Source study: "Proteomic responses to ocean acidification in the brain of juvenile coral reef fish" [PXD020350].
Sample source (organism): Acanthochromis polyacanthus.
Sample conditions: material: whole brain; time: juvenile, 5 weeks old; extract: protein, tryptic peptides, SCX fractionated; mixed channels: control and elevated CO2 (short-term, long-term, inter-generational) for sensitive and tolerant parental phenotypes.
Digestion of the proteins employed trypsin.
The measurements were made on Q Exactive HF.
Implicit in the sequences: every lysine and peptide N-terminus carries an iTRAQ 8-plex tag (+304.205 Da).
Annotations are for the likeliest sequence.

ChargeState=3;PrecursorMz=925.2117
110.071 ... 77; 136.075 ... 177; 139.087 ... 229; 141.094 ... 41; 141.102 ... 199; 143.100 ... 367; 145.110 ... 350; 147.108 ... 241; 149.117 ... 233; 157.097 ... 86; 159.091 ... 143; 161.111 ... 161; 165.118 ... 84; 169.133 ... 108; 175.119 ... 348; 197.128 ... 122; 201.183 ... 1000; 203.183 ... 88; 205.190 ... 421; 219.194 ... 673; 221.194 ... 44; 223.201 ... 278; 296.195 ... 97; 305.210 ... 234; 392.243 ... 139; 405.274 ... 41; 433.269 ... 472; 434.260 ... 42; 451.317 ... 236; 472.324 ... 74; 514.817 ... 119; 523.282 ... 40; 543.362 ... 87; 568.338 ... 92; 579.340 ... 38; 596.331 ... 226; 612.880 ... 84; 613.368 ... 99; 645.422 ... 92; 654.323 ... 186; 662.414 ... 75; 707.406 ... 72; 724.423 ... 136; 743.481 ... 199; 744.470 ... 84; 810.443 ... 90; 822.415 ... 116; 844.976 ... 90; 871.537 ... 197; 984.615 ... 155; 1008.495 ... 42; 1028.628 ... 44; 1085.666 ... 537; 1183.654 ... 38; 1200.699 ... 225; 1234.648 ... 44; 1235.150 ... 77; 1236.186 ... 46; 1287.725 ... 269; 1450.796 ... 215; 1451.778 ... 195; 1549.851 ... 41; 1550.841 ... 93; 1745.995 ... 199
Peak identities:
- 175.12: y1 +R
- 472.32: y4 +AIL
- 543.36: y5 +A
- 743.48: y7 +SL
- 871.54: y8 +Q
- 984.62: y9 +I
- 1085.67: y10 +T
- 1200.70: y11 +N[Deamidated]
- 1287.73: y12 +S
- 1450.80: y13 +Y
- 1549.85: y14 +V
- 1746.00: y16 +PV
- 433.27: b1 +Q
- 596.33: b2 +Y
- 1028.63: b3 +K
- 514.82: b3^2
- 612.88: b5^2 +PV
- 662.41: b6^2 +V
- 844.98: b9^2 +YSN[Deamidated]
- 1183.65: y11-NH3
- 405.27: a1
- 568.34: a2
- 296.20: PVV internal
- 136.08: imm(Y)
- 305.21: whole tag
Best match: QYKPVVYSN[Deamidated]TIQSLAAILR [very strong, 99%]
Precursor mass error: +4.8 ppm
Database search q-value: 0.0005
Species: Acanthochromis polyacanthus